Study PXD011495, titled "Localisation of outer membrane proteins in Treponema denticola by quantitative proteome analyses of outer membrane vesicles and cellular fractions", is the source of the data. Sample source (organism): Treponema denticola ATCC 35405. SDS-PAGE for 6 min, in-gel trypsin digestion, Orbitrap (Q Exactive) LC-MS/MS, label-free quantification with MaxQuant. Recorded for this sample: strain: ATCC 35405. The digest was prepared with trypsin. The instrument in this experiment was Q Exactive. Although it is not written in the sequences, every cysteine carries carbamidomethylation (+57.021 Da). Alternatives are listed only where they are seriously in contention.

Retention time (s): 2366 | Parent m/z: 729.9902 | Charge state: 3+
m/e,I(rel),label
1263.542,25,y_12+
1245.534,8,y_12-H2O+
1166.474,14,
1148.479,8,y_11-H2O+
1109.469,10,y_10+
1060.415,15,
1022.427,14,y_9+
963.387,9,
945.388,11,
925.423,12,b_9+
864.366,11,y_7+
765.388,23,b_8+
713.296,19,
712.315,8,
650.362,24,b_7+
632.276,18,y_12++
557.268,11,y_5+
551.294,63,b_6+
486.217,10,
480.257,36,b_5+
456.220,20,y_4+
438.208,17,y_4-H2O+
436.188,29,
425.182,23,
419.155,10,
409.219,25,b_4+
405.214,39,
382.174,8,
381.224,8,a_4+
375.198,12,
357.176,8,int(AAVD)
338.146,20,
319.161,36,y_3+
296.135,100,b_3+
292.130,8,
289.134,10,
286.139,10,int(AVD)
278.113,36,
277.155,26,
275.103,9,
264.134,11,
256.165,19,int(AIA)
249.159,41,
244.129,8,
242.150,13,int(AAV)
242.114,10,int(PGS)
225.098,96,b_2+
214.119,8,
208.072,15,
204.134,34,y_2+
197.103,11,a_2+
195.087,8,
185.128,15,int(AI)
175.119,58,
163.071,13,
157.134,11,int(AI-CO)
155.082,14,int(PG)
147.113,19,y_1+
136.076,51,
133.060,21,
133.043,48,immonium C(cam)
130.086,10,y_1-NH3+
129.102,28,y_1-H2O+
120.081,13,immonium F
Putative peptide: SHAIAAVDCPGSGTCFTHN[+0.9840]GK
Assignment confidence: 0.99
Competing matches: none found
PTMs: deamidation on N19
Elemental formula: C90H138N28O32S2
Mass error: +0.7 ppm
Bond coverage: 16 of 20
Protein: Transglutaminase-like domain-containing protein (TDE_1451, Q73MQ7)
Position in protein: 312-332
Protein's organism: Treponema denticola
Measured neutral mass: 2186.949 Da
Residues whose order the peaks leave open: S1-H2, P10-G11, G13-T14, C15-F16